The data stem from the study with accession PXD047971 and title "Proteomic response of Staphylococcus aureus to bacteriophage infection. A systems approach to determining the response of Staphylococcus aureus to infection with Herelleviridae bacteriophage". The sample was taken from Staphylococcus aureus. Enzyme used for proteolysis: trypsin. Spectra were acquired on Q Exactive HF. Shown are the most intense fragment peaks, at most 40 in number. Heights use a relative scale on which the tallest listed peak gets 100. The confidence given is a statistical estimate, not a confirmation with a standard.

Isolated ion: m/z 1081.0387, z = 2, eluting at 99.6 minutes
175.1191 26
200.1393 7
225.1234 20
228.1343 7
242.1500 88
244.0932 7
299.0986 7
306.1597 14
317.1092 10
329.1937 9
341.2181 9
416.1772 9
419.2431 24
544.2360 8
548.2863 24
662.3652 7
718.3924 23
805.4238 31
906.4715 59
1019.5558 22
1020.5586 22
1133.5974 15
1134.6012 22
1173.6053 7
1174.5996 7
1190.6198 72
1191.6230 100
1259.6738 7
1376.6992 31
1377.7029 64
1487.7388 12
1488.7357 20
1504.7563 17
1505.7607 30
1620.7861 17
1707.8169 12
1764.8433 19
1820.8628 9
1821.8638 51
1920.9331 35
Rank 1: IQVGGSDQWGNITSGIELMR (confidence 99%)
Modifications: none; Monoisotopic mass: 2160.0634 Da; Matched intensity: 74%; Bonds covered: 14 of 19; Protein match: Tyrosine--tRNA ligase (tyrS, Q99TD5); Species: Staphylococcus aureus; Residues whose order the peaks leave open: I1-Q2, G4-D7, G15-I16
Peak labels:
175.1191: y1
200.1393: int QV-CO
225.1234: b2-NH3
228.1343: int QV
242.1500: b2
244.0932: int DQ
306.1597: y2
317.1092: int GGSD
341.2181: b3
419.2431: y3
548.2863: y4
718.3924: y6
805.4238: y7
906.4715: y8
1019.5558: y9
1020.5586: y9 isotope
1133.5974: y10
1134.6012: y10 isotope
1190.6198: y11
1191.6230: y11 isotope
1376.6992: y12
1487.7388: y13-NH3
1488.7357: y13-NH3 isotope
1504.7563: y13
1505.7607: y13 isotope
1820.8628: y17